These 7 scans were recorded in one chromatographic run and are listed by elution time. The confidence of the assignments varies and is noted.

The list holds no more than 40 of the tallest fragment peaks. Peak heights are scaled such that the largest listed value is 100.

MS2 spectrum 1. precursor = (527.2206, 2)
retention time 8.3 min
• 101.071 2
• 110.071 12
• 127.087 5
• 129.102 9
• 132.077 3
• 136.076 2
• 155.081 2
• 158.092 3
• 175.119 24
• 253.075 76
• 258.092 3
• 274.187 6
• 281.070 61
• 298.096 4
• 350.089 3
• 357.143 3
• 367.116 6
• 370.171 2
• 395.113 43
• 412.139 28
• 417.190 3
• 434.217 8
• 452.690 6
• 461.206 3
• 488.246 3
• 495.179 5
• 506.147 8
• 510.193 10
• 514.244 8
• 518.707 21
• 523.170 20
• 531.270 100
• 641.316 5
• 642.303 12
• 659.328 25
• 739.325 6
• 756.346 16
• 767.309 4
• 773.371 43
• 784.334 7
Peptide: C(+39.99)HNQPC(+57.02)VR - likely
What each peak is: 175.119: y1 | 274.187: y2 | 434.217: y3 | 531.270: y4 | 659.328: y5 | 773.371: y6 | 281.070: b2 | 395.113: b3 | 523.170: b4 | 158.092: y1-NH3 | 417.190: y3-NH3 | 514.244: y4-NH3 | 642.303: y5-NH3 | 756.346: y6-NH3 | 506.147: b4-NH3 | 253.075: a2 | 367.116: a3 | 495.179: a4 | 518.707: precursor-NH3(2+) | 258.092: internal PC(+57.02) | 101.071: Imm-Q | 110.071: Imm-H

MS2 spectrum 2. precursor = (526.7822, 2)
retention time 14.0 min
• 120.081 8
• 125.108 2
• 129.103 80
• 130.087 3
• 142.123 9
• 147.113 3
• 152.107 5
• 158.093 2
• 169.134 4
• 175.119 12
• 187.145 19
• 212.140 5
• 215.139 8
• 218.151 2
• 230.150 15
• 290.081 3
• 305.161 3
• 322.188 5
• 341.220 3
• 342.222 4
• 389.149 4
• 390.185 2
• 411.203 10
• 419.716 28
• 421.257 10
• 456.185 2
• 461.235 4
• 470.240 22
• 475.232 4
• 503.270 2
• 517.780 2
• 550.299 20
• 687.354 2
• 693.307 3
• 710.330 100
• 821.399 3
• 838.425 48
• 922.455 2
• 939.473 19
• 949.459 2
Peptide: LTKC(+57.02)EVFR - near certain
Elemental formula: C46H77N13O13S; Calculated mass: 1051.5485 Da; Termini: one end was not made by the enzyme
What each peak is: 175.119: y1 | 322.188: y2 | 421.257: y3 | 550.299: y4 | 710.330: y5 | 838.425: y6 | 419.716: y6(2+) | 939.473: y7 | 470.240: y7(2+) | 215.139: b2 | 503.270: b4 | 158.093: y1-NH3 | 305.161: y2-NH3 | 693.307: y5-NH3 | 821.399: y6-NH3 | 411.203: y6-NH3(2+) | 922.455: y7-NH3 | 461.235: y7-H2O(2+) | 187.145: a2 | 517.780: precursor-H2O(2+) | 212.140: internal TK-H2O | 230.150: internal TK | 290.081: internal C(+57.02)E | 389.149: internal C(+57.02)EV | 120.081: Imm-F

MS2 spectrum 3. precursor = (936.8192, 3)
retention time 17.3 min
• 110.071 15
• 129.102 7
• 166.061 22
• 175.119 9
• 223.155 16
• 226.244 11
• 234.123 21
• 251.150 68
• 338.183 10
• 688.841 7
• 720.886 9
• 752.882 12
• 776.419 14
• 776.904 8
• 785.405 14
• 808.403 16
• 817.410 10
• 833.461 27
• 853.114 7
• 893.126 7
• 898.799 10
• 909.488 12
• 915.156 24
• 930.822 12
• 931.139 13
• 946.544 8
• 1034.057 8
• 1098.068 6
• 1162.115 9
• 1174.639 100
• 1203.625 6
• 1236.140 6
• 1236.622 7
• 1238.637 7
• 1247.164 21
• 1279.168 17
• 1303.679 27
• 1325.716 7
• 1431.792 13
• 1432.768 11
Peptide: LHSM(+15.99)KEGIHAQQKEPMIGVNQLFR as its M+1 isotope - very likely
Elemental formula: C122H199N37O35S2; Calculated mass: 2806.4371 Da
What each peak is: 175.119: y1 | 833.461: y7 | 946.544: y8 | 1174.639: y10 | 1303.679: y11 | 1098.068: y19(2+) | 1162.115: y20(2+) | 251.150: b2 | 338.183: b3 | 688.841: b12(2+) | 752.882: b13(2+) | 817.410: b14(2+) | 808.403: b14-H2O(2+) | 223.155: a2 | 915.156: precursor-CH4SO(3+) | 110.071: Imm-H

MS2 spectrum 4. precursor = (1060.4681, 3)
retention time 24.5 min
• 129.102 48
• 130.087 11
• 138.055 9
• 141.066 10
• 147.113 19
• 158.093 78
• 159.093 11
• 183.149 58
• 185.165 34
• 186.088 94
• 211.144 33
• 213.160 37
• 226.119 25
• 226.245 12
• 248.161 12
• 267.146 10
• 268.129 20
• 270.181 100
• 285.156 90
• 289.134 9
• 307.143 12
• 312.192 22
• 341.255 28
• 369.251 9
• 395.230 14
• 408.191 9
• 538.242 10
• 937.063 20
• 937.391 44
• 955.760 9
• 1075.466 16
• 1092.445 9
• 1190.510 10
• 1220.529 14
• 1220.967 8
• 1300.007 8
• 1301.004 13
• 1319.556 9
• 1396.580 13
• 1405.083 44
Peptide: VLGVPLC(+57.02)KEDC(+57.02)QSWWEDC(+57.02)RTSYTC(+57.02)K as its M+2 isotope - very likely
Elemental formula: C135H205N37O44S4; Calculated mass: 3176.3824 Da
What each peak is: 147.113: y1 | 307.143: y2 | 408.191: y3 | 1075.466: y8 | 538.242: y8(2+) | 1190.510: y9 | 1319.556: y10 | 1300.007: y19(2+) | 1405.083: y21(2+) | 213.160: b2 | 270.181: b3 | 369.251: b4 | 129.102: y1-H2O | 130.087: y1-NH3 | 289.134: y2-H2O | 1396.580: y21-NH3(2+) | 185.165: a2 | 341.255: a4 | 159.093: Imm-W

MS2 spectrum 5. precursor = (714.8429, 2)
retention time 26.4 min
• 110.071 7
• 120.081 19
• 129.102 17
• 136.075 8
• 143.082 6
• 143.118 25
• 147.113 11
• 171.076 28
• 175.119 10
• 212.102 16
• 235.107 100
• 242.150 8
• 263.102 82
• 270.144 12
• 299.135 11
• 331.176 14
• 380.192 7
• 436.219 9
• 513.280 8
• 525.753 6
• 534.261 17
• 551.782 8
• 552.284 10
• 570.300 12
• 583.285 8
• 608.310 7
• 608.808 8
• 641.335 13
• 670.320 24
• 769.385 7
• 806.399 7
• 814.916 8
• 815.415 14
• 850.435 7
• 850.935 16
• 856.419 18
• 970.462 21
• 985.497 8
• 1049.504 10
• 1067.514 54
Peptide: DFVPNSVSFSW(+15.99)K - likely
What each peak is: 147.113: y1 | 436.219: y3 | 583.285: y4 | 670.320: y5 | 769.385: y6 | 856.419: y7 | 970.462: y8 | 1067.514: y9 | 534.261: y9(2+) | 263.102: b2 | 129.102: y1-H2O | 331.176: y2-H2O | 1049.504: y9-H2O | 525.753: y9-NH3(2+) | 235.107: a2 | 212.102: internal PN | 299.135: internal PNS | 120.081: Imm-F

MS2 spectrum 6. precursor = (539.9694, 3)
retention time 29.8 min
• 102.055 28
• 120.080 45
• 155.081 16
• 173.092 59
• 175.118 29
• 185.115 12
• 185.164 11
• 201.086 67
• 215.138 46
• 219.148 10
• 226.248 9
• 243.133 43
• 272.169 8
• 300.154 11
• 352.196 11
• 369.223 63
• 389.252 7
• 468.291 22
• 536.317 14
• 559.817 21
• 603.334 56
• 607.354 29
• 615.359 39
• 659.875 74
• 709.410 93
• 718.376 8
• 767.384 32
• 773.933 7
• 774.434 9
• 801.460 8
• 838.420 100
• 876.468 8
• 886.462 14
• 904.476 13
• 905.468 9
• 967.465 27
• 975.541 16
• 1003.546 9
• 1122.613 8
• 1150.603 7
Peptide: unassigned

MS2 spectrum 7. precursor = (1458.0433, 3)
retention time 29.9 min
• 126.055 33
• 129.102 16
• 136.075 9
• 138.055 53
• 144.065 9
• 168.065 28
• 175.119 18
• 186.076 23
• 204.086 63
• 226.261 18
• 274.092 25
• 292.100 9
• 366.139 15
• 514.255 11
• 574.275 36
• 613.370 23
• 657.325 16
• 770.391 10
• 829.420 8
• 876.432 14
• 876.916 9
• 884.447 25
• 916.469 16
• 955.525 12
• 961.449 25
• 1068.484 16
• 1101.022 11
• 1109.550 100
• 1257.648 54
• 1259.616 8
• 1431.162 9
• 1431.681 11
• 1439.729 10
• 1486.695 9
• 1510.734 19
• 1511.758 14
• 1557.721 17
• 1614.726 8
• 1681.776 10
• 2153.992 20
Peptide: RDELPEVNDLTLDGNPFLDPGALQHQNDPMISGVVPAC(+57.02)AR as its M+1 isotope - very likely
Elemental formula: C187H296N54O63S2; Calculated mass: 4370.1060 Da
What each peak is: 175.119: y1 | 574.275: y5 | 829.420: y8 | 916.469: y9 | 1257.648: y12 | 1486.695: y14 | 876.432: y16(2+) | 1109.550: y21(2+) | 514.255: b4 | 1068.484: b9 | 1510.734: b13 | 1681.776: b15 | 1557.721: b28(2+) | 1101.022: y21-NH3(2+)

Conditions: The peptides result from digestion with trypsin. Data acquired on Orbitrap Exploris 480.